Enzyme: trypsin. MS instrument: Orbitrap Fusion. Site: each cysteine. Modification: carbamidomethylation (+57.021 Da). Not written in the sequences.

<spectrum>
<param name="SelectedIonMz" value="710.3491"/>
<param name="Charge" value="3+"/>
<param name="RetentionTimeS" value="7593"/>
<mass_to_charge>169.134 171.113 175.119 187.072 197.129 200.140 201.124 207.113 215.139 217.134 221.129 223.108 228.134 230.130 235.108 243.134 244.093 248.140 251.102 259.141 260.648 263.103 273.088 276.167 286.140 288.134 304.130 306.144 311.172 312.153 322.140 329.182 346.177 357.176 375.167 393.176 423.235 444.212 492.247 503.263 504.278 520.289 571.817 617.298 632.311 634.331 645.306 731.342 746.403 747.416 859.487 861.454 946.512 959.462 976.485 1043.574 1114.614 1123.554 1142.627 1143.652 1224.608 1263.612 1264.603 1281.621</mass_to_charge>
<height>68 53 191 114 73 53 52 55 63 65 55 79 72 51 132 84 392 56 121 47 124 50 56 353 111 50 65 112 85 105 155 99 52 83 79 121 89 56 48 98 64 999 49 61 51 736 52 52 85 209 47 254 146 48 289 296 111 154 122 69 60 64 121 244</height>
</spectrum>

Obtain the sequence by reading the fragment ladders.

Neutral mass 2128.025 Da (precursor m/z 710.3491, 3+).

Reading the y ions from the C-terminus, with water plus a proton (19.018) as the start:
y1 175.119: +156.101 = R
y2 276.167: +101.048 = T
y3 423.235: +147.068 = F
y4 520.289: +97.054 = P
y5 634.331: +114.042 = N
y6 747.416: +113.085 = L/I
y7 861.454: +114.038 = N
y8 976.485: +115.031 = D
y9 1123.554: +147.069 = F
y10 1224.608: +101.054 = T
y11 1281.621: +57.013 = G
Delta mass, final y ion to intact peptide (MH+): 847.41 = residues left unassigned

In the b series, reading runs from the N-terminus and begins at a proton (1.007):
b? 244.093: +243.086 = a gap (could be D + Q, or E + N, or G + W, in either order)
b? 357.176: +113.083 = L/I
b? 444.212: +87.036 = S

Joining the ladders at b 444.212 and y 1281.621: 404.21 = residues left unassigned

That gives <243.086>LS<404.21>GTFDNLNPFTR; these steps do not settle the rest. Read L as L or I.

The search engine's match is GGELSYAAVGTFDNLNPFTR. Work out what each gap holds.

GGE weighs 243.086, for the gap of 243.086.
YAAV weighs 404.206, for the gap of 404.21.
Calculated mass 2128.023 Da; observed 2128.025 Da.

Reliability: 0.99
Marked peaks: y1+ 175.119; y2+ 276.167; y3+ 423.235; y4+ 520.289; y4++ 260.648; y5+ 634.331; y6+ 747.416; y7+ 861.454; y8+ 976.485; y9+ 1123.554; y10+ 1224.608; y11+ 1281.621; b3+ 244.093; b4+ 357.176; b5+ 444.212; y2-NH3+ 259.141; y4-NH3+ 503.263; y5-NH3+ 617.298; y8-NH3+ 959.462; y11-H2O+ 1263.612; y11-NH3+ 1264.603; y11-H2O++ 632.311; b8-H2O+ 731.342; a4+ 329.182; internal AV 171.113; internal GE 187.072; internal NL-CO 200.140; internal LS 201.124; internal YA-CO 207.113; internal EL-CO 215.139; internal SY-CO 223.108; internal NL 228.134; internal YA 235.108; internal EL 243.134; internal SY 251.102; internal FD 263.103; internal SYA-H2O 304.130; internal YAA 306.144; internal SYA 322.140; internal PFT 346.177; internal SYAA 393.176